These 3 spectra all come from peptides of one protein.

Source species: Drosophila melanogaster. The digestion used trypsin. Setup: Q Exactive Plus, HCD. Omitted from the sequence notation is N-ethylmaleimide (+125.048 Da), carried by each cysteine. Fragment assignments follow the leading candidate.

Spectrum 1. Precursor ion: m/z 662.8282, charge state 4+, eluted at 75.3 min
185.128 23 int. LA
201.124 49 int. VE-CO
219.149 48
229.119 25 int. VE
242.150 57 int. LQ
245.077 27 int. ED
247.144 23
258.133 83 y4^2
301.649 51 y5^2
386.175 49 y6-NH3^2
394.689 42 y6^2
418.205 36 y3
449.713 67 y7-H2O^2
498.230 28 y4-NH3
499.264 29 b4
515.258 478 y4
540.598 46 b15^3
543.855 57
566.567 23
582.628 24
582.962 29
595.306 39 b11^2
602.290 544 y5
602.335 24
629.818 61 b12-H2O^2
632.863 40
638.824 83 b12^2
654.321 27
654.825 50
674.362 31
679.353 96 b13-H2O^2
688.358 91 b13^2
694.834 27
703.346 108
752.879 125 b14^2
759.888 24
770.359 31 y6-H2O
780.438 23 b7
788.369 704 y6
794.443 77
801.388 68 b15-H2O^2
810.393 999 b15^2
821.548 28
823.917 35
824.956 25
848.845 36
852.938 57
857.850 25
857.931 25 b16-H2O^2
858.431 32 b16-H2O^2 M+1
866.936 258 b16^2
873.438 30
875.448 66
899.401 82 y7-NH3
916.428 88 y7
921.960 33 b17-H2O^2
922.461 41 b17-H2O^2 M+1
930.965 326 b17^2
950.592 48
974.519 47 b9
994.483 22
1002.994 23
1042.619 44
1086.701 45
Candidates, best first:
1) VDQRPLAGHSQSVEDLQWSPNER, probability 99%

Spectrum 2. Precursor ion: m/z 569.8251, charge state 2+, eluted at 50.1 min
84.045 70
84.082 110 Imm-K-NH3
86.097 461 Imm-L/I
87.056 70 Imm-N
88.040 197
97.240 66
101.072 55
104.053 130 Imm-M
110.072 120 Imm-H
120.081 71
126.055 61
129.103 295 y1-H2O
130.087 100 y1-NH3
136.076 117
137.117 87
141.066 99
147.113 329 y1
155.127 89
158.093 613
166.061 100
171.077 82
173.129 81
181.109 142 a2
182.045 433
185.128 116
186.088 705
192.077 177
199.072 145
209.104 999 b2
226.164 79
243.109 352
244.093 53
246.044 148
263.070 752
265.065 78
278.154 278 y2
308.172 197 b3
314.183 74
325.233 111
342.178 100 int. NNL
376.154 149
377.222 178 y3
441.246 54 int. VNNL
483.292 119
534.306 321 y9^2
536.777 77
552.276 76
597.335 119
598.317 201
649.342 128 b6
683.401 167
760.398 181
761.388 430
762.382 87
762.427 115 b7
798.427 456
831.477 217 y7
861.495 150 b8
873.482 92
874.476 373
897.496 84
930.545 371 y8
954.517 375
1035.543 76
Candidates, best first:
1) AHVNNLIVMK, probability 99%

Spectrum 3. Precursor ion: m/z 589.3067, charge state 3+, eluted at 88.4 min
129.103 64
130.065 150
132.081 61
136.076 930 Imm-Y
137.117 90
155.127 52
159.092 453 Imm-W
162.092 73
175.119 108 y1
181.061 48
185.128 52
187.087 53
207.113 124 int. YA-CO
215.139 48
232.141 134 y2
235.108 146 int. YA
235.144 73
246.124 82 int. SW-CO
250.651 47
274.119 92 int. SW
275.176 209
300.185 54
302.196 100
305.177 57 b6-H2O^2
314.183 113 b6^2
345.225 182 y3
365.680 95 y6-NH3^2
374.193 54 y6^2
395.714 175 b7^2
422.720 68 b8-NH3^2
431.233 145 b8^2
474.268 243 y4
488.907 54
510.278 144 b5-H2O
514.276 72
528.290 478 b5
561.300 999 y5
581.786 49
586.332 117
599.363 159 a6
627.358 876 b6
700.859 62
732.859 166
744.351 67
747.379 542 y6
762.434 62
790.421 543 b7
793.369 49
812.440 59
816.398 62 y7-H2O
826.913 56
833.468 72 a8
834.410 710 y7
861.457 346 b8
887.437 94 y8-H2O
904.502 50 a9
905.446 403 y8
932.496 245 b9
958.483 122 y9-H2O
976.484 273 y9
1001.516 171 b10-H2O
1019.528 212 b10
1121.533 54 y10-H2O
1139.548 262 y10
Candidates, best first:
1) RLGNSVYAASWSELGR, probability 99%

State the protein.
Glutamate-rich WD repeat-containing protein 1 (l(2)09851, Q8SYL1).

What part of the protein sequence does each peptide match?
AHVNNLIVMK (107-116), RLGNSVYAASWSELGR (170-185), VDQRPLAGHSQSVEDLQWSPNER (260-282).

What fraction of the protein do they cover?
Of the 456 residues in the protein, the peptides cover 49, or 11%.